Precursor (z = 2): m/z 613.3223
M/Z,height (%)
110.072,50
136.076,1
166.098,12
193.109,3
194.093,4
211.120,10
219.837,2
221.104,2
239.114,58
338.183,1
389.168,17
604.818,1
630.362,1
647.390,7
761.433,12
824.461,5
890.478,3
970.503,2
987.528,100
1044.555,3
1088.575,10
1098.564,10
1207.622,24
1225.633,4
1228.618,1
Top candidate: HTPENPVIRY (prob. 0.99)
Modifications: none; Precursor mass error: +4.0 ppm; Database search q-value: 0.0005; From protein: Lanosterol 14-alpha demethylase (CYP51A1, Q16850); Measured neutral mass: 1224.630 Da; Residues the ladder does not order: P6-I8
Peak labels: [(338.183, "y2"), (647.390, "y5"), (761.433, "y6"), (890.478, "y7"), (987.528, "y8"), (1088.575, "y9"), (239.114, "b2"), (1044.555, "b9"), (630.362, "y5-NH3"), (970.503, "y8-NH3"), (221.104, "b2-H2O"), (211.120, "a2"), (1225.633, "prec"), (110.072, "imm(H)"), (136.076, "imm(Y)")]

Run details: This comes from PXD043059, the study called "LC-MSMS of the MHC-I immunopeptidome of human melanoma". Species sampled: Homo sapiens. Conditions of this sample: extract: MHC class I immunoprecipitated peptides. Measurement was carried out with no protease digestion. Measured on orbitrap.